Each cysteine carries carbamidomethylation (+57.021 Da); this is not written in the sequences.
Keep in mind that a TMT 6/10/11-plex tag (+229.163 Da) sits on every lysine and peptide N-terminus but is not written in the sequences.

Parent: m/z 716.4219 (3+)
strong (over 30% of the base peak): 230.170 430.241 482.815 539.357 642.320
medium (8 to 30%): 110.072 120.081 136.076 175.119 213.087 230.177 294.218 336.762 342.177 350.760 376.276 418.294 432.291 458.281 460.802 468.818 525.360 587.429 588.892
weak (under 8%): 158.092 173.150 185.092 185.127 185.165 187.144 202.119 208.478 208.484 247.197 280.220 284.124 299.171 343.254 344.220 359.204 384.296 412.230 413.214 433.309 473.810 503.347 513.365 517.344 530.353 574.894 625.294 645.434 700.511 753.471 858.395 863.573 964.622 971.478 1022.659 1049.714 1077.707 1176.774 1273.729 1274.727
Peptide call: KLYTLVLTDPDAPSR, 0.99
Modified residues: only the fixed ones
Chemical formula: C92[13C]8H165N21[15N]2O28
Theoretical neutral mass: 2146.2403 Da
Share of listed intensity explained: 69%
Bond coverage: 11 of 14
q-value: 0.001
Taxon: Homo sapiens
Specificity: one end was not made by the enzyme
Peak identities: imm(Y) 136.076 | y1-NH3 158.092 | y1 175.119 | int. PS 185.092 | int. DP 213.087 | whole tag 230.170 | int. PDA 284.124 | b1++ 294.218 | y3-NH3 342.177 | b2++ 350.760 | y3 359.204 | y4-H2O 412.230 | y4-NH3 413.214 | y4 430.241 | b3++ 432.291 | b4-H2O++ 473.810 | b4++ 482.815 | b5-H2O++ 530.353 | b5++ 539.357 | b1 587.429 | b6++ 588.892 | y6-NH3 625.294 | y6 642.320 | b7++ 645.434 | b2 700.511 | b9++ 753.471 | y8 858.395 | b3 863.573 | b4 964.622 | y9 971.478 | a5 1049.714 | b5 1077.707 | b6 1176.774

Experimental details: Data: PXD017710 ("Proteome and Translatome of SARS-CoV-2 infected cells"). This one is from Homo sapiens. Experimental condition: run type: fraction series; material: cells; fraction: 7. Proteins were cut into peptides with trypsin. Setup: Q Exactive HF, HCD.